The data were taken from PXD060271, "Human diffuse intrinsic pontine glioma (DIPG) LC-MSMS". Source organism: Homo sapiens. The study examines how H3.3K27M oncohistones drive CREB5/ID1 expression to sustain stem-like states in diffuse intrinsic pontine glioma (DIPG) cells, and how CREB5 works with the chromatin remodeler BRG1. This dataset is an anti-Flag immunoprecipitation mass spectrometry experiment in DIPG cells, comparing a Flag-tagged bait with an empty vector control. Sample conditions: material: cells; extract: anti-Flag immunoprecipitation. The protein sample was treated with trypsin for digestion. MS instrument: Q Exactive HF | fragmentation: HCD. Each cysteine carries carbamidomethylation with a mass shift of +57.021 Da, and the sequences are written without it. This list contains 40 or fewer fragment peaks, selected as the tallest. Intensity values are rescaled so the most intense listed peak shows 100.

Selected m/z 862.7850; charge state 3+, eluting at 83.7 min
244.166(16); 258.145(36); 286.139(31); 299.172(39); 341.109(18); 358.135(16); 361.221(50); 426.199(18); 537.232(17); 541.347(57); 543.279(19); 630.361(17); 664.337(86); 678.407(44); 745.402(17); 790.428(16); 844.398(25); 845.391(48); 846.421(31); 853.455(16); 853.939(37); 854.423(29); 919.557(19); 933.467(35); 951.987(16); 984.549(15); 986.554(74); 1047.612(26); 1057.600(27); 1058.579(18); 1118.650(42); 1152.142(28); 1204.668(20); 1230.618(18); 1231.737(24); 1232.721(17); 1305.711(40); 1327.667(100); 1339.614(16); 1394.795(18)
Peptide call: QDNLTIDTQYYLAQQIHPVVAR - 0.90
Mods: none
Molecular formula: C115H180N32O36
Backbone bonds with an ion: 9 of 21
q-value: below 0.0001
Organism: Homo sapiens
Neutral mass: 2585.333 Da
Residues the ladder does not order: Q1-N3, T5-Y10, Q15-I16, P18-R22
Peak labels:
541.347 y5
678.407 y6
919.557 y8
1047.612 y9
1118.650 y10
1231.737 y11
1394.795 y12
1058.579 y18^2
358.135 b3
341.109 b3-17